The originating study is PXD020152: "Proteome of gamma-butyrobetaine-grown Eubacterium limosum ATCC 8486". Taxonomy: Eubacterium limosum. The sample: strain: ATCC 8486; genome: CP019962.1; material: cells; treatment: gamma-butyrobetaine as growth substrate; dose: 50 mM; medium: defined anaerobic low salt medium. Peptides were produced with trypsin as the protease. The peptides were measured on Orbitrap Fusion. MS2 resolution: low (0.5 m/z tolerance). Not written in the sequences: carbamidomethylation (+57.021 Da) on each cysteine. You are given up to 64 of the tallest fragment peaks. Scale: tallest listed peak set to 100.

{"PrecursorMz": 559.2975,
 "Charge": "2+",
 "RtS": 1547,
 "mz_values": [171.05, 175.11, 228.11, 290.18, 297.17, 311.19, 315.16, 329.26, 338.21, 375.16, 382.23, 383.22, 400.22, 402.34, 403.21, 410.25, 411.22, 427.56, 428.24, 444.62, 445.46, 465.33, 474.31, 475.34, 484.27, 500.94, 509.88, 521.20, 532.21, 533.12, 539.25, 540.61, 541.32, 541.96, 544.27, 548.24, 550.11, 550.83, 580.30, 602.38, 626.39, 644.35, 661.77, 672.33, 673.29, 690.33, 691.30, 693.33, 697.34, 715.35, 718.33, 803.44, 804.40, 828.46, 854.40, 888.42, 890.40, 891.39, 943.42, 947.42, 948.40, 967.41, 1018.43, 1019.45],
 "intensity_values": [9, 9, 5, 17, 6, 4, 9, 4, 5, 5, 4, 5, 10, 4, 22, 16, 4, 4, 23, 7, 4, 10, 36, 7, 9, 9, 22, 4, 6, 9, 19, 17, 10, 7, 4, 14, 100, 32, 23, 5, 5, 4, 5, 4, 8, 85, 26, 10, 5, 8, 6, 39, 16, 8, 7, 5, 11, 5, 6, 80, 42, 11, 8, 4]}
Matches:
- VAGSLESAIDR [high, 99%]
Modifications: none; Precursor mass error: +2.6 ppm; Explained intensity: 76%; Protein's organism: Eubacterium limosum; Observed mass: 1116.580 Da
Marked peaks:
mz,ion
550.11,prec-H2O++
690.33,y6
947.42,y9
948.40,y9 iso1
803.44,y7
474.31,y4
691.30,y6 iso1
428.24,b5
403.21,y3
509.88,y10++
539.25,b6-H2O
290.18,y2
410.25,b5-H2O
804.40,y7 iso1
890.40,y8
400.22,a5
465.33,y9-H2O++
315.16,b4
171.05,b2
175.11,y1
500.94,y10-H2O++
715.35,b8
1018.43,y10
673.29,y6-NH3
828.46,b9
475.34,y4 iso1
943.42,b10
297.17,b4-H2O
626.39,b7-H2O
891.39,y8 iso1
228.11,b3
697.34,b8-H2O
672.33,y6-H2O
402.34,y7++
644.35,b7
1019.45,y10 iso1
411.22,b5-H2O iso1
544.27,y5-NH3